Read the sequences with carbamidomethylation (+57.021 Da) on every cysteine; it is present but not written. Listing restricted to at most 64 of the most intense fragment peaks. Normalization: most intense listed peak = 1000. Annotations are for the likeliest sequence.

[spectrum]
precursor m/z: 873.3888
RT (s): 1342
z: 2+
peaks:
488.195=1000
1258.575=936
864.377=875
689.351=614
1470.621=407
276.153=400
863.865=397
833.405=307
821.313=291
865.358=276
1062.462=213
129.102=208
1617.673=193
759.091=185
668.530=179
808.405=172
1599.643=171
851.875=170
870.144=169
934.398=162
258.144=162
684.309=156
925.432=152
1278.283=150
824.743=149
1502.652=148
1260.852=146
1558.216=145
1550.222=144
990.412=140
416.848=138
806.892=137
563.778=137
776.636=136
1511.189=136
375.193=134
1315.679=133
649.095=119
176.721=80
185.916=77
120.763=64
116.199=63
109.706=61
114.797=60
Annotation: y2 at 276.153; y7 at 821.313; y8 at 934.398; y9 at 1062.462; y11 at 1258.575; y13 at 1502.652; y14 at 1617.673; b4 at 488.195; b6 at 684.309; b13 at 1470.621; b14 at 1599.643; y1-H2O at 129.102; y2-H2O at 258.144; prec-H2O²⁺ at 864.377
Match: KDEDPVQIEGEDDEK
Certainty: 0.99
Modifications: none
Elemental formula: C71H112N18O33
Monoisotopic mass: 1744.7639 Da
Error: -0.5 ppm
Intensity explained: 52%
Measured neutral mass: 1744.763 Da
Stretches of unproven order: E3-D4, P5-V6, E9-D13

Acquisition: Peptides were fragmented with HCD. The peptides are synthetic standards.